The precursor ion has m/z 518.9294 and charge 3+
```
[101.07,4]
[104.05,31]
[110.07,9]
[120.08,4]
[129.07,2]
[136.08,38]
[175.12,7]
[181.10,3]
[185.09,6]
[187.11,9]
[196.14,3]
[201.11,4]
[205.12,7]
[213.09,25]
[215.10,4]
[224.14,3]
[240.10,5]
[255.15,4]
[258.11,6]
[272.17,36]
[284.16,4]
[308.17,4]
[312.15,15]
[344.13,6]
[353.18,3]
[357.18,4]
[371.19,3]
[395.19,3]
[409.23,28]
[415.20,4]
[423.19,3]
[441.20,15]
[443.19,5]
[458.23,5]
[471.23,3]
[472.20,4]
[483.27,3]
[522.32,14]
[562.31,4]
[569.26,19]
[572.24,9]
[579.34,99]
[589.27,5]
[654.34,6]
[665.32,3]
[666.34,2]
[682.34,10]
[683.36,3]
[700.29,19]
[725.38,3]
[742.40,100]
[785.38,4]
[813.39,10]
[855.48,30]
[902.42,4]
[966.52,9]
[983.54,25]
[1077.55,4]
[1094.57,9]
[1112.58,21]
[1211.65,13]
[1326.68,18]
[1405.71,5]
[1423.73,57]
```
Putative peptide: MPDVEQLYGLHPR, probability 0.99
Modifications: none; Precursor mass error: +0.2 ppm; Explained intensity: 90%; Cleavages seen: 12 of 12
Matched peaks: 742.40 y6; 579.34 y5; 1423.73 y12; 136.08 Y immonium; 272.17 y2; 104.05 M immonium; 855.48 y7; 409.23 y3; 213.09 internal PD; 983.54 y8; 1112.58 y9; 700.29 b6; 569.26 internal PDVEQ; 1326.68 y11; 312.15 internal PDV; 441.20 internal PDVE; 522.32 y4; 1211.65 y10; 682.34 internal PDVEQL; 966.52 y8-NH3; 572.24 b5; 187.11 internal DV-CO; 110.07 H immonium; 1094.57 y9-H2O; 205.12 y3^2+; 175.12 y1; 344.13 b3; 258.11 internal EQ; 185.09 internal PD-CO; 1405.71 y12-H2O; 240.10 internal EQ-H2O; 101.07 Q immonium; 562.31 y5-NH3; 472.20 internal DVEQ; 215.10 internal DV; 255.15 y2-NH3; 201.11 a2; 308.17 internal GLH; 357.18 internal VEQ; 353.18 internal EQL-H2O; 371.19 internal EQL; 471.23 internal YGLH; 725.38 y6-NH3

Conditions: Recorded for this sample: material: cells. The peptides come from proteins digested with trypsin. The spectra were recorded on Orbitrap Fusion Lumos.